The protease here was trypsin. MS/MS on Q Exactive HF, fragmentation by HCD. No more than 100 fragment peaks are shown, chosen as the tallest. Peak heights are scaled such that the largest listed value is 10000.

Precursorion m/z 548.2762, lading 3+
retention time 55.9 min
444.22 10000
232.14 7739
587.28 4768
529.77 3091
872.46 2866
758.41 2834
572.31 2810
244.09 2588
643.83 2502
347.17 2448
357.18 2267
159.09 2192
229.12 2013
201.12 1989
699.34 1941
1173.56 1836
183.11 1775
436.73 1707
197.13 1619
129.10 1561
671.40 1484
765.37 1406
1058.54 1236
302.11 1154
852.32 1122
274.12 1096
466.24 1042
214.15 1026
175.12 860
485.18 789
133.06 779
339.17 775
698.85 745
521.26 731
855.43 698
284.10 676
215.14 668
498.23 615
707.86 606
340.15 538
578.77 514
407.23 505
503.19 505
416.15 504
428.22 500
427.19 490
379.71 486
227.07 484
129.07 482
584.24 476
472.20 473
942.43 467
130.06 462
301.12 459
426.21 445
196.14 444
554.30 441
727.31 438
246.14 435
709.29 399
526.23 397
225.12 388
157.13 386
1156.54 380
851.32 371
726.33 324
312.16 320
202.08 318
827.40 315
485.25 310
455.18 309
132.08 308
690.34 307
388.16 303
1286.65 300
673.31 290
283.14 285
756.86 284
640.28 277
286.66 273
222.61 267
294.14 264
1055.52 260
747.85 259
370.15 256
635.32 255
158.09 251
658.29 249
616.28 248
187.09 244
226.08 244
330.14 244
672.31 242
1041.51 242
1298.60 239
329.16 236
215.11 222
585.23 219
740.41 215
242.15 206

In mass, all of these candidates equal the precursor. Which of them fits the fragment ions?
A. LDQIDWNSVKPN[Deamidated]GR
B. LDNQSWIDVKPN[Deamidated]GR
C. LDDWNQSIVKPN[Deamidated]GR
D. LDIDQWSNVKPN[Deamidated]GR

Option A.

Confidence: confident, 99%
Fragment annotation: 158.09: y1-17, 159.09: imm(W), 175.12: y1, 201.12: a2, 202.08: internal-NS, 214.15: internal-QI-28, 215.11: y2-17, 222.61: y4(2+), 229.12: b2, 232.14: y2, 242.15: internal-QI, 244.09: internal-DQ, 274.12: internal-DW-28, 286.66: y5(2+), 302.11: internal-DW, 329.16: y3-18, 330.14: y3-17, 339.17: b3-18, 340.15: b3-17, 347.17: y3, 357.18: b3, 370.15: internal-WNS-18, 379.71: y7(2+), 388.16: internal-WNS, 416.15: internal-DWN, 426.21: y4-18, 427.19: y4-17, 428.22: y8-17(2+), 436.73: y8(2+), 444.22: y4, 472.20: internal-DQID, 503.19: internal-DWNS, 521.26: y9-17(2+), 529.77: y9(2+), 572.31: y5, 578.77: y10-17(2+), 587.28: y10(2+), 635.32: y11-17(2+), 643.83: y11(2+), 698.85: y12-18(2+), 699.34: y12-17(2+), 707.86: y12(2+), 740.41: y7-18, 756.86: y13-17(2+), 758.41: y7, 765.37: y13(2+), 855.43: y8-17, 872.46: y8, 1041.51: y9-17, 1058.54: y9, 1156.54: y10-17, 1173.56: y10, 1286.65: y11